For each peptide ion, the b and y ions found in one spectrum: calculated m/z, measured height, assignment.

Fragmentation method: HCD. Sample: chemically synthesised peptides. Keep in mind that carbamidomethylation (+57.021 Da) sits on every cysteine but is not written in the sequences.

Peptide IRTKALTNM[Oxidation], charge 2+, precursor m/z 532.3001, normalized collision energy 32
166.053;100 y1,
270.192;9 b2,
280.096;55 y2,
342.232;5 b6++,
371.240;4 b3,
381.144;19 y3,
392.756;13 b7++,
449.777;20 b8++,
494.228;7 y4,
499.335;17 b4,
570.372;28 b5,
683.456;58 b6,
784.504;39 b7,
794.408;5 y7,
898.547;44 b8

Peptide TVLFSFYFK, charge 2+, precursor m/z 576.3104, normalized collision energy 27
147.113;2 y1,
201.123;55 b2,
294.181;4 y2,
314.207;10 b3,
419.710;1 y6++,
457.245;4 y3,
461.276;1 b4,
476.252;4 y7++,
525.787;1 y8++,
548.308;1 b5,
604.313;4 y4,
691.345;23 y5,
838.413;36 y6,
951.497;100 y7,
1050.566;1 y8

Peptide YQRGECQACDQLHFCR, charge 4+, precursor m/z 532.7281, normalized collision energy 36
175.119;27 y1,
292.129;14 b2,
310.142;36 y4++,
317.651;4 b5++,
335.150;27 y2,
366.684;5 y5++,
397.666;9 b6++,
448.230;4 b3,
482.218;91 y3,
488.227;16 y7++,
505.252;4 b4,
568.242;38 y8++,
603.761;26 y9++,
612.928;10 y14+++,
619.277;100 y4,
634.294;45 b5,
732.361;43 y5,
794.325;5 b6,
860.420;15 y6,
975.447;19 y7,
977.393;3 b15++,
1135.477;4 y8

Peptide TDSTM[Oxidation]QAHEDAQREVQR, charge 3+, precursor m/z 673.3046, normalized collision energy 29
175.119;11 y1,
217.082;49 b2,
304.114;12 b3,
443.746;90 y7++,
501.260;23 y8++,
565.781;30 y9++,
634.311;100 y10++,
669.829;99 y11++,
733.858;75 y12++,
807.376;61 y13++,
857.900;28 y14++,
901.416;72 y15++,
922.397;10 b16++,
958.929;17 y16++,
1132.421;14 b10

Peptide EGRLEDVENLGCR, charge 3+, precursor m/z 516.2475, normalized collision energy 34
175.119;17 y1,
187.071;1 b2,
253.131;3 y4++,
335.150;10 y2,
343.172;4 b3,
350.667;2 b6++,
392.171;85 y3,
400.201;1 b7++,
456.257;3 b4,
505.255;30 y4,
578.286;2 b10++,
585.299;7 b5,
619.298;57 y5,
700.326;100 b6,
709.346;1 y12++,
748.341;21 y6,
799.394;31 b7,
847.409;1 y7,
928.437;20 b8,
1042.480;18 b9

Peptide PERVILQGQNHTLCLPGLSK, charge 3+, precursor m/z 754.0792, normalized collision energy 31
147.113;38 y1,
227.103;8 b2,
234.145;83 y2,
347.229;10 y3,
383.204;8 b3,
404.250;8 y4,
418.753;7 b7++,
501.303;100 y5,
511.293;6 b9++,
563.308;22 y10++,
568.315;7 b10++,
595.356;14 b5,
620.329;13 y11++,
636.844;40 b11++,
687.368;43 b12++,
708.440;18 b6,
712.869;13 y13++,
743.910;36 b13++,
774.418;27 y7,
823.925;68 b14++,
833.441;7 y15++,
836.499;25 b7,
880.467;72 b15++,
887.502;35 y8,
893.520;7 b8,
957.504;55 b17++,
988.550;47 y9,
1014.046;18 b18++,
1021.579;17 b9,
1057.562;11 b19++,
1135.622;35 b10

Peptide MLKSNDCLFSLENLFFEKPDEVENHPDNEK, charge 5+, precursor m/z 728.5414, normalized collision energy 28
147.113;35 y1,
245.132;40 b2,
345.168;7 b6++,
370.172;8 y6++,
373.227;13 b3,
390.198;25 y3,
425.183;19 b7++,
427.194;11 y7++,
481.725;8 b8++,
491.715;8 y8++,
541.249;18 y9++,
602.278;100 y5,
605.770;12 y10++,
609.611;11 y15+++,
658.634;28 y16+++,
689.329;27 b6,
711.810;62 y12++,
734.343;30 y18+++,
772.046;15 b19+++,
775.858;34 y13++,
777.357;50 y19+++,
815.052;26 y20+++,
840.379;27 y14++,
844.063;44 y21+++,
849.359;66 b7,
853.380;13 y7,
853.403;13 b21+++,
893.085;17 y22+++,
913.913;67 y15++,
962.443;42 b8,
987.447;75 y16++,
1101.011;26 y18++,
1165.532;21 y19++,
1422.613;29 y12

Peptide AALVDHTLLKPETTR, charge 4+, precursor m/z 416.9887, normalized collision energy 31
143.081;22 b2,
175.119;5 y1,
256.166;2 b3,
276.167;2 y2,
302.158;67 y5++,
366.206;9 y6++,
377.214;17 y3,
399.231;14 y10+++,
422.748;2 y7++,
437.574;15 y11+++,
470.596;25 y12+++,
479.290;4 y8++,
506.257;16 y4,
508.291;22 y13+++,
529.814;16 y9++,
531.970;5 y14+++,
598.343;18 y10++,
603.310;100 y5,
655.857;30 y11++,
705.391;18 y12++,
731.405;12 y6,
761.933;1 y13++,
844.489;9 y7,
957.573;6 y8,
1058.620;5 y9